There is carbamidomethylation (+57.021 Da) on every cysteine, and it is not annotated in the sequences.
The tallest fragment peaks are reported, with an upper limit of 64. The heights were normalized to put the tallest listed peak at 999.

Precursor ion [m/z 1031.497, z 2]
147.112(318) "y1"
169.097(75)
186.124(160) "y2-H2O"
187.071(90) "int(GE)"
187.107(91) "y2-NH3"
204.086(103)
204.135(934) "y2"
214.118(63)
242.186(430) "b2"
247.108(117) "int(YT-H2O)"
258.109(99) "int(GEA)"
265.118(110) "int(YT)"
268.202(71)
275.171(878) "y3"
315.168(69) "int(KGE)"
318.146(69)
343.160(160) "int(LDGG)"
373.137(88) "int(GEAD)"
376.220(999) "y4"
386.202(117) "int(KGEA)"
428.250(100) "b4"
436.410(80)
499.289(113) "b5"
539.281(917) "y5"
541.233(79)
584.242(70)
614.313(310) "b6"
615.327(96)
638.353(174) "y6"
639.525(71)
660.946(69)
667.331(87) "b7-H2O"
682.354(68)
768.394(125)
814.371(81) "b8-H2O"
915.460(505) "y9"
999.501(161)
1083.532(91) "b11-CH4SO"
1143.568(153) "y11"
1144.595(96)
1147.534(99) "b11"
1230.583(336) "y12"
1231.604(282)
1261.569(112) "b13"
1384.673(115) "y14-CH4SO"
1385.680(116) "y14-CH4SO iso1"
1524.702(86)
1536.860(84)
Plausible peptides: {"LKGEADAM[Oxidation]SLDGGYVYTAGK": "confident, 99%"}
Modified residues: oxidation on M8; Formula: C89H140N22O32S; Share of listed intensity explained: 82%; Protein's organism: Homo sapiens

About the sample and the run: Organism(s): Homo sapiens. Experimental condition: material: lung tissue; clinical group: lung squamous cell carcinoma tumor; method: label-free LC-MS/MS, Q Exactive, basic reversed-phase fractionation; fraction: bRPLC fraction 02. For these spectra the fragmentation method was HCD.